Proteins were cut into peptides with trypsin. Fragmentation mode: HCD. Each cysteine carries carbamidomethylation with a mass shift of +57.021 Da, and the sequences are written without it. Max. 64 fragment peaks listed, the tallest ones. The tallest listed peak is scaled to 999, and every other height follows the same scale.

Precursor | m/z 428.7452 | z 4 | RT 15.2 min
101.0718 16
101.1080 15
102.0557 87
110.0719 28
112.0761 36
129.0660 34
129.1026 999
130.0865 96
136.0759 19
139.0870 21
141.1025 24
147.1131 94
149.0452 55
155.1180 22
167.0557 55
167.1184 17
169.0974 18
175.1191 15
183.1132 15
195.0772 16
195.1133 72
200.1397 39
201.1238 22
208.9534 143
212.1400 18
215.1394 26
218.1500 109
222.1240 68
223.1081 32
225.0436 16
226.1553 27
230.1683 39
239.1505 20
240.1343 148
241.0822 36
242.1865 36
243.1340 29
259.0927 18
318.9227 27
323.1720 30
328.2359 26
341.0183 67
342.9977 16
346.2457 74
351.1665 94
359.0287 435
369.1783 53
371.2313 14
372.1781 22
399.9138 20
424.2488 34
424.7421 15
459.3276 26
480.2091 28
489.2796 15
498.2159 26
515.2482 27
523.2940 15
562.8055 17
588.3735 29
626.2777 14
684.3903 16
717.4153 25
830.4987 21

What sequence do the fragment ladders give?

Neutral mass 1710.952 Da (precursor m/z 428.7452, 4+).

y ions in order from the C-terminus, measured from water plus a proton (19.018):
y1 147.1131: +128.0953 = K
y2 218.1500: +71.0369 = A
y3 346.2457: +128.0957 = K
y4 459.3276: +113.0819 = L/I
y5 588.3735: +129.0459 = E
y6 717.4153: +129.0418 = E
y7 830.4987: +113.0834 = L/I
The gap from the last y ion to the whole peptide (MH+) is 881.46, which corresponds to a gap, not read here

b ladder, starting at 1.007 for a proton, read from the N-terminus:
b(n) 240.1343: +239.1270 = a gap, not read here
b(n) 369.1783: +129.0440 = E
b(n) 498.2159: +129.0376 = E
b(n) 626.2777: +128.0618 = Q

Given the precursor mass, the b ion at 626.2777 and the y ion at 830.4987 break bonds that are 256.19 apart: tentatively K + K

That gives [239.1270]EEQ[256.19]LEELKAK; these steps do not settle the rest. Leu and Ile weigh the same, so both are written L.

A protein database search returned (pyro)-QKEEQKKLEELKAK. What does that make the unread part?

(pyro)-QK accounts for the 239.1270 gap (calc. 239.127).
KK accounts for the 256.19 gap (calc. 256.190).
Whole peptide: calculated 1710.952 Da, measured 1710.952.

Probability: 0.99
Interpreted peaks: imm Q at 101.07 | imm K at 101.11 | imm E at 102.06 | y1-H2O at 129.10 | y1-NH3 at 130.09 | y1 at 147.11 | y2-H2O at 200.14 | y2-NH3 at 201.12 | a2 at 212.14 | y2 at 218.15 | b2-H2O at 222.12 | b2-NH3 at 223.11 | y4++ at 230.17 | b2 at 240.13 | y3-H2O at 328.24 | y3 at 346.25 | b3-H2O at 351.17 | b3 at 369.18 | internal-KLE at 371.23 | internal-LEE at 372.18 | y4 at 459.33 | b4-H2O at 480.21 | b8-H2O++ at 489.28 | b4 at 498.22 | internal-KEEQ at 515.25 | b9++ at 562.81 | y5 at 588.37 | b5 at 626.28 | y6 at 717.42 | y7 at 830.50